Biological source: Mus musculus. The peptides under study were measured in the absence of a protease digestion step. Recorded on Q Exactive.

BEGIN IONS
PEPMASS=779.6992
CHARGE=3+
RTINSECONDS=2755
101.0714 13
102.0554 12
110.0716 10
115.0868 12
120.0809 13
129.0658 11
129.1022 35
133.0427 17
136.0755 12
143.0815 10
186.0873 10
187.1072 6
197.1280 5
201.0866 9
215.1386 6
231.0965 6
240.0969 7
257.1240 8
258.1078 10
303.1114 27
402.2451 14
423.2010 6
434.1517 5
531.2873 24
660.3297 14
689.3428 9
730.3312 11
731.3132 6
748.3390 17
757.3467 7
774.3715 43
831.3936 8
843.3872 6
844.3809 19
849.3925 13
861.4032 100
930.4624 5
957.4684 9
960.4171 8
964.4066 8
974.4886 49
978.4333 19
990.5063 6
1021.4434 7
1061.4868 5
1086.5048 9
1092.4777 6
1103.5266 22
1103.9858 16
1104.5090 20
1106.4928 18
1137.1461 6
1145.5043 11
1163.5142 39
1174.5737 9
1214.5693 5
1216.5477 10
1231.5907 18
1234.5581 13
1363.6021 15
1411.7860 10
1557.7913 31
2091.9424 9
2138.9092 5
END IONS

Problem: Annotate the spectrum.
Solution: 101.0714 = imm Q, 102.0554 = imm E, 115.0868 = a2, 129.0658 = int GA, 133.0427 = imm C(cam), 143.0815 = b2, 186.0873 = int QG, 187.1072 = int SV, 201.0866 = int AE, 231.0965 = int TE, 240.0969 = int EQ-H2O, 257.1240 = int QGA, 258.1078 = int EQ, 303.1114 = b3, 402.2451 = y3, 434.1517 = b4, 531.2873 = y4, 660.3297 = y5, 730.3312 = b7-H2O, 731.3132 = b7-NH3, 748.3390 = b7, 757.3467 = y6-NH3, 774.3715 = y6, 843.3872 = y7-H2O, 844.3809 = y7-NH3, 849.3925 = b8, 861.4032 = y7, 957.4684 = y8-NH3, 960.4171 = b9-H2O, 974.4886 = y8, 978.4333 = b9, 1086.5048 = y9-NH3, 1103.5266 = y9, 1106.4928 = b10, 1145.5043 = b11-H2O, 1163.5142 = b11, 1174.5737 = y10, 1214.5693 = y11-NH3, 1216.5477 = b12-H2O, 1231.5907 = y11, 1234.5581 = b12, 1363.6021 = b13, 2091.9424 = b19

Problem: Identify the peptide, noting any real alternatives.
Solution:
1. AAC(+57.02)MKSVTEQGAELSNEERNL	very high